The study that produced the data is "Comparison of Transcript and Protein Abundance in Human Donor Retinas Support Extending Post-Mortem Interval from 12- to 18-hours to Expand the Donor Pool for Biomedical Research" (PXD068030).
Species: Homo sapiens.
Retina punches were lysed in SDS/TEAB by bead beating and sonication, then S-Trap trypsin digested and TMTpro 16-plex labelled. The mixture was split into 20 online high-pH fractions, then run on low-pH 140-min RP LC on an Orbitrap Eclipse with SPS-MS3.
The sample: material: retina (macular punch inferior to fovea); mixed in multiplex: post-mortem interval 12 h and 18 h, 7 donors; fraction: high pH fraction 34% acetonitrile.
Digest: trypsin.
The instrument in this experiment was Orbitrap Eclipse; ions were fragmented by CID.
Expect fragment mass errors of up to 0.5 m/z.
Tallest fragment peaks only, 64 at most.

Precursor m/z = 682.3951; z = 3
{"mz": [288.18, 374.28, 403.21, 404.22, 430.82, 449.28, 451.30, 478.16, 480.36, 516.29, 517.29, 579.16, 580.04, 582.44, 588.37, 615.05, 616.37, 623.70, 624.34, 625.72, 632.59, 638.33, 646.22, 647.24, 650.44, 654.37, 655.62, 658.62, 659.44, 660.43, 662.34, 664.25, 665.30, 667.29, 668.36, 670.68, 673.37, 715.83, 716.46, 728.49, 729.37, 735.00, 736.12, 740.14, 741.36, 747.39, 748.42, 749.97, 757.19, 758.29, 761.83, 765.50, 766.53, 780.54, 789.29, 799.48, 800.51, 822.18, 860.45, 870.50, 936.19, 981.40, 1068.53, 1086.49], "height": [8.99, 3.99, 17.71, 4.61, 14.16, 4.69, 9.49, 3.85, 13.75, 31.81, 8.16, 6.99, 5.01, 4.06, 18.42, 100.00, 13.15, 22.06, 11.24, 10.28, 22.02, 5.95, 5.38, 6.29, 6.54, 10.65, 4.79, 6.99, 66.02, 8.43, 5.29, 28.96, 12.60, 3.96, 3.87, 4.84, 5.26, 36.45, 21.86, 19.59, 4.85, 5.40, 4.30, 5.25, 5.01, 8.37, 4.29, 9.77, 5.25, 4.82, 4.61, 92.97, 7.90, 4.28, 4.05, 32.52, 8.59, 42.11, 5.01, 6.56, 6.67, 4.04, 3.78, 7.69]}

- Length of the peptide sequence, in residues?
  The peptide has 15 residues.

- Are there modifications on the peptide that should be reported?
  Yes. Present: a TMTpro tag on the N-terminus.

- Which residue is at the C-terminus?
  R, that is, arginine.

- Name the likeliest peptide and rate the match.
  [TMTpro]-WQQLVDTAALVIDLR (near certain, 99%)

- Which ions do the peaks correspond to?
  y2 = 288.18 | y3 = 403.21 | y4 = 516.29 | y6 = 728.49 | y7 = 799.48 | y8 = 870.50 | b3 = 747.39 | b4 = 860.45 | b4 2+ = 430.82 | b5 2+ = 480.36 | b7 2+ = 588.37 | b8 2+ = 623.70 | b9 2+ = 659.44 | b10 2+ = 715.83 | b11 2+ = 765.50 | b12 2+ = 822.18 | b14 2+ = 936.19 | b8-H2O 2+ = 615.05 | y3 isotope = 404.22 | y4 isotope = 517.29 | b3 isotope = 748.42 | y7 isotope = 800.51

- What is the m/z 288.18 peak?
  m/z 288.18 is due to y2, that is, the last 2 residues (LR), charge 1+.